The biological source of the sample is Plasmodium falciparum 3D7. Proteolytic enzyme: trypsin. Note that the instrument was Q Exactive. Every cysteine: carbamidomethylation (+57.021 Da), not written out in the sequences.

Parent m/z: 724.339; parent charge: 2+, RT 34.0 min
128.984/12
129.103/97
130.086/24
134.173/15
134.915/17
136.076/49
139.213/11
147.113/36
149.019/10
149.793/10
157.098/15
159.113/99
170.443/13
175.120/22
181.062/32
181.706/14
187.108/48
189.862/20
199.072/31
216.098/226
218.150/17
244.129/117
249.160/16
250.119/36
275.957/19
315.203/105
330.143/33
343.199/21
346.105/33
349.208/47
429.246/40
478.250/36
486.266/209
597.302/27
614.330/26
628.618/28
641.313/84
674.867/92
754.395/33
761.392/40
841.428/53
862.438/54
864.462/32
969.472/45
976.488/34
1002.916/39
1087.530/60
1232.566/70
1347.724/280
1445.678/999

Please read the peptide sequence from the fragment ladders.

With a charge of 2+, the precursor at m/z 724.339 amounts to 1446.663 Da as a neutral molecule.

From a start of water plus a proton (19.018), the y ions read from the C-terminal end:
y1 147.113: +128.095 = K
y3 349.208: +202.095 = a gap, perhaps A + M, or T + T
y4 478.250: +129.042 = E
y5 641.313: +163.063 = Y
y6 754.395: +113.082 = L/I
y7 841.428: +87.033 = S
y? 1232.566: +391.138 = residues not identified by this step
The whole peptide (MH+) lies 215.10 above the last y ion, matching a gap, perhaps N + T, or Q + S

b ions read from the N-terminal end; the starting point is a proton (1.007):
b2 216.098: +215.091 = a gap, perhaps N + T, or Q + S
b3 330.143: +114.045 = N

Joining the ladders at b 330.143 and y 841.428: 277.11 = a gap, perhaps N + Y

These singly charged ions give only part of the sequence: [215.091 Da]N[277.11 Da]SLYE[202.095 Da]K. Mass does not tell L from I, so L stands for either.

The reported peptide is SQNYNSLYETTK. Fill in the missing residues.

The gap of 215.091 is SQ, calculated 215.091.
The gap of 277.11 is YN, calculated 277.106.
The gap of 202.095 is TT, calculated 202.095.
Peptide mass: 1446.663 Da (calculated).

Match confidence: 99%
Fragment ions: 129.103 (y1-H2O) | 130.086 (y1-NH3) | 136.076 (imm Y) | 147.113 (y1) | 199.072 (b2-NH3) | 216.098 (b2) | 330.143 (b3) | 349.208 (y3) | 478.250 (y4) | 641.313 (y5) | 754.395 (y6) | 841.428 (y7) | 1232.566 (y10)